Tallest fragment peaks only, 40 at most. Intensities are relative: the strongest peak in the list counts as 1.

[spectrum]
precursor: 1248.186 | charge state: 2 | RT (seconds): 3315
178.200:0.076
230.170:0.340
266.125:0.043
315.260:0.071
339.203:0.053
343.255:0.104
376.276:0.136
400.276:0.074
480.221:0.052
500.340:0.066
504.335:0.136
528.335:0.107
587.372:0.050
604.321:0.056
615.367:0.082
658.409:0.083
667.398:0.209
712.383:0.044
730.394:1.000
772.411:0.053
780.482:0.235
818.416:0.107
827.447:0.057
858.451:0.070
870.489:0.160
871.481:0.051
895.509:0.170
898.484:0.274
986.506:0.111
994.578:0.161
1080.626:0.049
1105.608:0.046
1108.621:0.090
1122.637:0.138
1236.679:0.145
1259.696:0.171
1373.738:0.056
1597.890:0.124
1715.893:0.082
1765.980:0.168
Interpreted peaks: 376.276 = y1 +K(tmt); 504.335 = y2 +Q; 667.398 = y3 +Y; 780.482 = y4 +I; 895.509 = y5 +D; 994.578 = y6 +V; 1122.637 = y7 +Q; 1259.696 = y8 +H; 1597.890 = y11 +PLQ; 1765.980 = y13 +PA; 343.255 = b1 +(tmt)-L; 400.276 = b2 +G; 528.335 = b3 +Q; 615.367 = b4 +S; 730.394 = b5 +D; 827.447 = b6 +P; 898.484 = b7 +A; 1108.621 = b9 +PL; 1236.679 = b10 +Q; 1373.738 = b11 +H; 1715.893 = b14 +QVD; 858.451 = b14^2+; 1105.608 = y7-17; 712.383 = b5-18; 315.260 = a1; 500.340 = a3; 587.372 = a4; 870.489 = a7; 1080.626 = a9; 266.125 = internal QH; 339.203 = internal PLQ; 480.221 = internal HQVD; 604.321 = internal PLQHQ; 230.170 = tag ion
Sequences that fit:
- (tmt)-LGQSDPAPLQHQVDIYQK(tmt) (firm, 99%)
Mods: a TMT 6/10/11-plex tag on the N-terminus and a TMT 6/10/11-plex tag on K18; Molecular formula: C106[13C]8H181N27[15N]2O33; Calculated monoisotopic mass: 2494.3586 Da; Explained intensity: 91%; Bonds covered: 16 of 17; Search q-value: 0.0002; Precursor neutral mass: 2494.357 Da; Order not shown by the fragments: P8-L9

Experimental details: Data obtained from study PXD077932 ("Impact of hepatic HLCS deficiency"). Sample: Mus musculus. The sample: run type: fraction series; material: liver; genotype: Hlcs floxed; time: 24 h fasted; tmt mix: eGFP-injected control and iCre-injected Hlcs liver knockout; fraction: 4. Digest: trypsin. Tandem mass spectra were obtained on Orbitrap Fusion Lumos by means of HCD fragmentation.